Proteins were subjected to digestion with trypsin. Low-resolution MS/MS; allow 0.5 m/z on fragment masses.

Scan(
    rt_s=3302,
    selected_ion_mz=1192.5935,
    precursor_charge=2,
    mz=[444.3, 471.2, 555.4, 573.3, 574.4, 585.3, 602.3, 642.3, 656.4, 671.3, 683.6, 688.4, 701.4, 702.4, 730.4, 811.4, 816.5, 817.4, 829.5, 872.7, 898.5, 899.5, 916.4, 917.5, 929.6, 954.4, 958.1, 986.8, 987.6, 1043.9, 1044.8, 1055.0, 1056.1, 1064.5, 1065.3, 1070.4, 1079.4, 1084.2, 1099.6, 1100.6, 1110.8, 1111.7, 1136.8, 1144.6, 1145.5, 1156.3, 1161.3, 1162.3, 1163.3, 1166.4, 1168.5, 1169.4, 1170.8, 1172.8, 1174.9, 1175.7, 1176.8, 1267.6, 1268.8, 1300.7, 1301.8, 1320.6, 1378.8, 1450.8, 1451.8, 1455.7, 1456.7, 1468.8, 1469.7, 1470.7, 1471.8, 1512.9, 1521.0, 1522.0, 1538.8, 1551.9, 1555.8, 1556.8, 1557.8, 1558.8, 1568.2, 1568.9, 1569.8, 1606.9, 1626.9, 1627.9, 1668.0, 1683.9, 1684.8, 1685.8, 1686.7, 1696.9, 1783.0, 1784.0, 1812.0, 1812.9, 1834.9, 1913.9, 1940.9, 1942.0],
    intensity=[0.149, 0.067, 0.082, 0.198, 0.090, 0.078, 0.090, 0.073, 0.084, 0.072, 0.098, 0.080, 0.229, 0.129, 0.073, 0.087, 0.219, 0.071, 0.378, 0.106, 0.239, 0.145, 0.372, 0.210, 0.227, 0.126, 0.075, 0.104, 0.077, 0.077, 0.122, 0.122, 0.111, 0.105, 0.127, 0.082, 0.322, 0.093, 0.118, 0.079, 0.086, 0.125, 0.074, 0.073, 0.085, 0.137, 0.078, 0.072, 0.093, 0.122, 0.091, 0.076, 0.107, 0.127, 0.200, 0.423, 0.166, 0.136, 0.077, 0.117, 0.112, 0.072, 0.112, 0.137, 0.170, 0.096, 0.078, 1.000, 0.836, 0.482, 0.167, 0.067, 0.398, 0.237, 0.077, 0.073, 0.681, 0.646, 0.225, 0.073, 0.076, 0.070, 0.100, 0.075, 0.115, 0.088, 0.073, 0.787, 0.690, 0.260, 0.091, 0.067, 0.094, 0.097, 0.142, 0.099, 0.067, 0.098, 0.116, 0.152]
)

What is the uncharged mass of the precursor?
Taking the proton mass 1.00728 off the m/z and then multiplying by 2 gives 2383.172 Da.

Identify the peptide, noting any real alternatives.
VQAGDMVGASPANSGLLQDEPTVK
Confidence: confident
Runners-up: n/a

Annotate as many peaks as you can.
- 444.3: y4
- 573.3: y5
- 688.4: y6
- 816.5: y7
- 929.6: y8
- 1099.6: y10
- 1300.7: y12
- 1468.8: y14
- 1555.8: y15
- 1626.9: y16
- 1683.9: y17
- 1783.0: y18
- 1913.9: y19
- 1079.4: y22^2
- 471.2: b5
- 602.3: b6
- 701.4: b7
- 829.5: b9
- 916.4: b10
- 1455.7: b16
- 1568.9: b17
- 1696.9: b18
- 1812.0: b19
- 1940.9: b20
- 555.4: y5-18
- 671.3: y6-17
- 1450.8: y14-18
- 1451.8: y14-17
- 1538.8: y15-17
- 585.3: b6-17
- 811.4: b9-18
- 898.5: b10-18
- 1267.6: b14-18
- 1551.9: b17-17
- 730.4: a8
- 574.4: y5+i
- 702.4: b7+i
- 817.4: y7+i
- 917.5: b10+i
- 1100.6: y10+i
- 1301.8: y12+i
- 1456.7: b16+i
- 1469.7: y14+i
- 1556.8: y15+i
- 1627.9: y16+i
- 1684.8: y17+i
- 1784.0: y18+i
- 1812.9: b19+i
- 1942.0: b20+i

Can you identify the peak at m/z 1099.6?
The signal at m/z 1099.6 corresponds to y10, namely the last 10 residues (GLLQDEPTVK), charge 1+.

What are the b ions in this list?
b5, b6, b7, b9, b10, b16, b17, b18, b19 and b20.

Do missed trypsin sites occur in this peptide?
Count: 0.

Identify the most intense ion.
m/z: 1468.8 | Ion: y14 | Description: the last 14 residues (PANSGLLQDEPTVK), charge 1+